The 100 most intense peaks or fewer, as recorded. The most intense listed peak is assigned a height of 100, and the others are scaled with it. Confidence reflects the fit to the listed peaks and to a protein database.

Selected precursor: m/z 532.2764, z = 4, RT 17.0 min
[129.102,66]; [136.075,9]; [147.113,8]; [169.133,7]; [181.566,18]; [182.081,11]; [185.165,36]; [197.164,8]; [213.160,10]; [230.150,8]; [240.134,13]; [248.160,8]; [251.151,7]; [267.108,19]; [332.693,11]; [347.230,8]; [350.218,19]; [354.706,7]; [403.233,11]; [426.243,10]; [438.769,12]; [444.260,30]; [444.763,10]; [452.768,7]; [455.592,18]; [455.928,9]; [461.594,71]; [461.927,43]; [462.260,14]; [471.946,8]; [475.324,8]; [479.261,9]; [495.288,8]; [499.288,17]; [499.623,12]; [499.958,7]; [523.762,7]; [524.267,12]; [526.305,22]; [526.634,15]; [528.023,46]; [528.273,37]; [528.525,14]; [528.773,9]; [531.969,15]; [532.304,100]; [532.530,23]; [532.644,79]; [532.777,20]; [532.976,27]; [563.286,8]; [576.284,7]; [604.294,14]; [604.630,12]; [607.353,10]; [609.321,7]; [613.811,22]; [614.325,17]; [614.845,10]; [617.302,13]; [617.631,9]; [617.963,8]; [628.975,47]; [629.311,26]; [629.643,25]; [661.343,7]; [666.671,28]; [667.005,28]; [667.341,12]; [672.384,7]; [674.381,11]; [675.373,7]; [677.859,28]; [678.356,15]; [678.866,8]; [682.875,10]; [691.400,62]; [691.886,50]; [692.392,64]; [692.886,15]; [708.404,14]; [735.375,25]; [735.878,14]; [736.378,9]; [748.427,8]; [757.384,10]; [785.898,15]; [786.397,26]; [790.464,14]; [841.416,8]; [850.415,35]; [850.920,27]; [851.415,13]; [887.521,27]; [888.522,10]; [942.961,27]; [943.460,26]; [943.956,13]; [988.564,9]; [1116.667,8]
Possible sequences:
  KIGQETDKTTTRNRESVY (99%)
Modified residues: none; Monoisotopic mass: 2125.0764 Da; Matched intensity: 32%; Protein: Nck-associated protein 1 (NCKAP1, Q9Y2A7); Taxon: Homo sapiens; Order taken from the database: G3-Q4, T10-V17
Peaks accounted for: 182.081: y1; 563.286: y9++; 613.811: y10++; 677.859: y11++; 735.375: y12++; 785.898: y13++; 524.267: y13+++; 850.415: y14++; 942.961: y16++; 628.975: y16+++; 666.671: y17+++; 841.416: y14-H2O++; 528.023: precursor-NH3++++; 136.075: Imm-Y; 528.273: precursor-NH3++++ isotope; 528.525: precursor-NH3++++ 2nd isotope; 528.773: precursor-NH3++++ 3rd isotope; 629.311: y16+++ isotope; 629.643: y16+++ 2nd isotope; 667.005: y17+++ isotope; 667.341: y17+++ 2nd isotope; 678.356: y11++ isotope; 735.878: y12++ isotope; 736.378: y12++ 2nd isotope; 786.397: y13++ isotope; 850.920: y14++ isotope; 851.415: y14++ 2nd isotope; 943.460: y16++ isotope; 943.956: y16++ 2nd isotope

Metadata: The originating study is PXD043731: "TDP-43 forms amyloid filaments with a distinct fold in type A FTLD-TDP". The specimen is from Homo sapiens. Digestion enzyme: chymotrypsin. MS2 spectra: HCD, acquired on Orbitrap Eclipse.